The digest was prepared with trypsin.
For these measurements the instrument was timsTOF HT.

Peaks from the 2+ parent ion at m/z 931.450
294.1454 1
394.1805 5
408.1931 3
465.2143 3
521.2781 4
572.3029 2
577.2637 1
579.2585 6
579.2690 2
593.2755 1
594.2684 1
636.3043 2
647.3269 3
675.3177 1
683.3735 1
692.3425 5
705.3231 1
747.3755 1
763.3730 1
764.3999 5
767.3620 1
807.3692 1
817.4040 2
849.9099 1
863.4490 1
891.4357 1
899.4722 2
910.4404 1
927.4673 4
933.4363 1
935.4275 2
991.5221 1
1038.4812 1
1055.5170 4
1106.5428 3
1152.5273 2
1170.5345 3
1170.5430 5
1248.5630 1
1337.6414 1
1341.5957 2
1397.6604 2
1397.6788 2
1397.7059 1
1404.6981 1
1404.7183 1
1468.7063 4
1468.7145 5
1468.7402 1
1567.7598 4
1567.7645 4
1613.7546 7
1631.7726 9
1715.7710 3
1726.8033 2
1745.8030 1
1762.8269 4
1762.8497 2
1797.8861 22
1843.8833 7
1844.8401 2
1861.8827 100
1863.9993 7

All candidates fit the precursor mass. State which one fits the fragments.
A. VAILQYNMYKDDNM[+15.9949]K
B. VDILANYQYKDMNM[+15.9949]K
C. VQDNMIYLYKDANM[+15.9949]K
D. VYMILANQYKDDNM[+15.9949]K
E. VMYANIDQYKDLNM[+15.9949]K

Option E. Matches (b and y ions) = 5 for A, 4 for B, 5 for C, 7 for D and 20 for E.

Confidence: almost certain, 99%
Fragment matches: 294.1454: y2 +M[+15.9949]K | 408.1931: y3 +N | 521.2781: y4 +L | 636.3043: y5 +D | 764.3999: y6 +K | 927.4673: y7 +Y | 1055.5170: y8 +Q | 1170.5430: y9 +D | 1397.6788: y11 +NI | 1468.7063: y12 +A | 1631.7726: y13 +Y | 1762.8269: y14 +M | 394.1805: b3 +VMY | 465.2143: b4 +A | 579.2585: b5 +N | 692.3425: b6 +I | 807.3692: b7 +D | 935.4275: b8 +Q | 1341.5957: b11 +YKD | 1715.7710: b14 +LNM[+15.9949] | 572.3029: y5-CH4SO | 747.3755: y6-NH3 | 910.4404: y7-NH3 | 991.5221: y8-CH4SO | 1038.4812: y8-NH3 | 1106.5428: y9-CH4SO | 1152.5273: y9-H2O | 577.2637: y9-NH3++ | 1404.7183: y12-CH4SO | 1567.7645: y13-CH4SO | 1613.7546: y13-H2O | 1745.8030: y14-NH3 | 675.3177: b6-NH3 | 1861.8827: p